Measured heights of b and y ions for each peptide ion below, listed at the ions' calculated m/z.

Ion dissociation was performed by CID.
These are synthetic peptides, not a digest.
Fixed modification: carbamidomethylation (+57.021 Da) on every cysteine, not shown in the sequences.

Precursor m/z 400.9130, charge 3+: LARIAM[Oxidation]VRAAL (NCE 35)
132.1019 / 7 y1+
185.1284 / 4 b2+
203.1390 / 2 y2+
227.6604 / 1 b4++
263.1790 / 2 b5++
274.1761 / 1 y3+
336.6967 / 9 b6++
338.6942 / 4 y6++
341.2296 / 2 b3+
374.2127 / 3 y7++
386.2309 / 8 b7++
430.2773 / 6 y4+
454.3136 / 2 b4+
464.2815 / 10 b8++
499.8000 / 14 b9++
508.8053 / 33 y9++
525.3508 / 4 b5+
529.3456 / 13 y5+
535.3186 / 100 b10++
544.3239 / 48 y10++
672.3862 / 2 b6+
676.3810 / 3 y6+

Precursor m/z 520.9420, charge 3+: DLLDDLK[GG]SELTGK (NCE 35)
229.1183 / 16 b2+
305.1819 / 2 y3+
317.6740 / 1 y6++
342.2024 / 4 b3+
418.2660 / 4 y4+
438.7429 / 8 y7++
457.2293 / 1 b4+
464.2427 / 7 b7++
495.2849 / 4 y8++
547.3086 / 2 y5+
552.7984 / 4 y9++
572.2562 / 2 b5+
610.3119 / 22 y10++
634.3406 / 13 y6+
666.8539 / 100 y11++
685.3403 / 3 b6+
876.4785 / 1 y7+
1219.6165 / 2 y10+

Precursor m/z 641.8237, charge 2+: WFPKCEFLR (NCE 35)
334.1550 / 6 b2+
426.7234 / 4 y6++
435.2714 / 4 y3+
475.2498 / 100 y7++
548.7841 / 12 y8++
564.3140 / 3 y4+
724.3447 / 18 y5+
848.3760 / 1 b6+
852.4396 / 4 y6+
949.4924 / 75 y7+
1108.5284 / 1 b8+